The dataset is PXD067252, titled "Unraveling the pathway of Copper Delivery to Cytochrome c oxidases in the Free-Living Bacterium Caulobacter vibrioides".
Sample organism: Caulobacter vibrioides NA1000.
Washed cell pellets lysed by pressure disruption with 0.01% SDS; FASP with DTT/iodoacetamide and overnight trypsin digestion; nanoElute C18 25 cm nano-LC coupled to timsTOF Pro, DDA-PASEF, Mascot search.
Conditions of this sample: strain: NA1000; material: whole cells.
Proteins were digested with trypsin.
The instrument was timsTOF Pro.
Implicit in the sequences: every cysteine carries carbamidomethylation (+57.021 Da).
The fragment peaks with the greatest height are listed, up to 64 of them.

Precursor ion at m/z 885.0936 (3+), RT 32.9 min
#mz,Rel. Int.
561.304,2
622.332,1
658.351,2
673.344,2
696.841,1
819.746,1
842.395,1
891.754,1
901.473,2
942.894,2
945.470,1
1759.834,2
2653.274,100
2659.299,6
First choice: KIGADHSPYVICELSGNHNGSLER
Probability correct: 60%
Other possibilities: other, probability 40%
Measured neutral mass: 2652.259 Da
Assignments:
m/z 561.30: y5
m/z 842.40: y23^3
m/z 622.33: b6
m/z 2653.27: prec